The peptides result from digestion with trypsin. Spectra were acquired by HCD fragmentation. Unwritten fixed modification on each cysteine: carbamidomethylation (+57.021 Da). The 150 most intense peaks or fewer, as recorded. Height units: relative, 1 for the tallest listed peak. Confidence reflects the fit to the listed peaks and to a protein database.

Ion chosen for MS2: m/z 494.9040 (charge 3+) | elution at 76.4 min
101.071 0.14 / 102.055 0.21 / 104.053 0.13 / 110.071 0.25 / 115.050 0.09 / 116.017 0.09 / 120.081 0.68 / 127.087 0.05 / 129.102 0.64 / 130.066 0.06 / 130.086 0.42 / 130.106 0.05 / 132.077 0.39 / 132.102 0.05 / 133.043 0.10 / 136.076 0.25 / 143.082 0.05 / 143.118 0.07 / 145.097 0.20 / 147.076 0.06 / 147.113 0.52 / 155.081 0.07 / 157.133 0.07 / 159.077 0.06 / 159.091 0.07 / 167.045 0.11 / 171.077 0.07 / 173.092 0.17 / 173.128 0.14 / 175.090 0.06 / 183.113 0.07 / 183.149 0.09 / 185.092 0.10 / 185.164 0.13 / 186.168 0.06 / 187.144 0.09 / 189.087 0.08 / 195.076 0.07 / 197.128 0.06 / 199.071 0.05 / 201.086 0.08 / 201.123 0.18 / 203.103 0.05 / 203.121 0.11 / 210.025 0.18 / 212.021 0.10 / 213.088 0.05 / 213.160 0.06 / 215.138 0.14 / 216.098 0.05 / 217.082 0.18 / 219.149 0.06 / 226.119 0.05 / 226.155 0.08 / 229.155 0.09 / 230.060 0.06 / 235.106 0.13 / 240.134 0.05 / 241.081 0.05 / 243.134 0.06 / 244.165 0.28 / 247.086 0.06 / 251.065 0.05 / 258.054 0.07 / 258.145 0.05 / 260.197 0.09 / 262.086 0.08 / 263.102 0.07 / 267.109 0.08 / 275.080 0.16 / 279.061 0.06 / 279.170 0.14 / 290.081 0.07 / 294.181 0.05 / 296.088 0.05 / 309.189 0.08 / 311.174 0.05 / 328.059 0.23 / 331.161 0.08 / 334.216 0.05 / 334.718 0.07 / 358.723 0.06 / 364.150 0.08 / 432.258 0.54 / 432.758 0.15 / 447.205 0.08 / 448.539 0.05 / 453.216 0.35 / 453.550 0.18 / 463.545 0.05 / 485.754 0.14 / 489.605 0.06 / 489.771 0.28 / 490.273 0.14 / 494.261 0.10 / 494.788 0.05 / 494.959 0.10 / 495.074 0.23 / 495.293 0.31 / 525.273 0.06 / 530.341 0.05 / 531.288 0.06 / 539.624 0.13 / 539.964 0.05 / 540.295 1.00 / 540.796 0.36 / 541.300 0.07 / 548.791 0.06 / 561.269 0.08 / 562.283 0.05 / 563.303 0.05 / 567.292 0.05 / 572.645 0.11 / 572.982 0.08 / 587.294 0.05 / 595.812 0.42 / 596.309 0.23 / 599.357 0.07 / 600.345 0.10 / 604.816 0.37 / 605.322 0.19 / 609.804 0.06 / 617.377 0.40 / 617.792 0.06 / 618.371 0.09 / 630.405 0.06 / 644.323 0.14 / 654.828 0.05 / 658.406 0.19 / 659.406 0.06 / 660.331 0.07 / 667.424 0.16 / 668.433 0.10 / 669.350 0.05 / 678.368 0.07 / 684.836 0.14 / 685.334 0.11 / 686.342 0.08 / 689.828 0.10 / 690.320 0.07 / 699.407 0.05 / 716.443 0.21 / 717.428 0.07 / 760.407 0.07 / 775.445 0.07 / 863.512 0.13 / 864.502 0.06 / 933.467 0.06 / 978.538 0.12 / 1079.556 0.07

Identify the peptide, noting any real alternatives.
NCETDFVSRNLK [99%]

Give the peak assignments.
147.113 [y1]; 260.197 [y2]; 530.341 [y4]; 617.377 [y5]; 309.189 [y5 2+]; 716.443 [y6]; 358.723 [y6 2+]; 863.512 [y7]; 432.258 [y7 2+]; 978.538 [y8]; 489.771 [y8 2+]; 540.295 [y9 2+]; 604.816 [y10 2+]; 684.836 [y11 2+]; 275.080 [b2]; 129.102 [y1-H2O]; 130.086 [y1-NH3]; 599.357 [y5-H2O]; 600.345 [y5-NH3]; 699.407 [y6-NH3]; 531.288 [y9-H2O 2+]; 595.812 [y10-H2O 2+]; 258.054 [b2-NH3]; 247.086 [a2]; 364.150 [int. TDF]; 490.273 [int. FVSR]; 102.055 [immonium E]; 120.081 [immonium F]; 133.043 [immonium C(cam)]; 130.106 [y1-H2O isotope]; 432.758 [y7 2+ isotope]; 540.796 [y9 2+ isotope]; 541.300 [y9 2+ 2nd isotope]; 596.309 [y10-H2O 2+ isotope]; 605.322 [y10 2+ isotope]; 685.334 [y11 2+ isotope]

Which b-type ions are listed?
b2.

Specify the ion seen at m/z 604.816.
Identity of m/z 604.816: y10 2+ - the last 10 residues (ETDFVSRNLK), charge 2+.

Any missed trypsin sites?
Yes; the enzyme missed 1, after R9.

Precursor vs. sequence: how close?
The computed m/z is 494.9050; the error is therefore -2.1 ppm.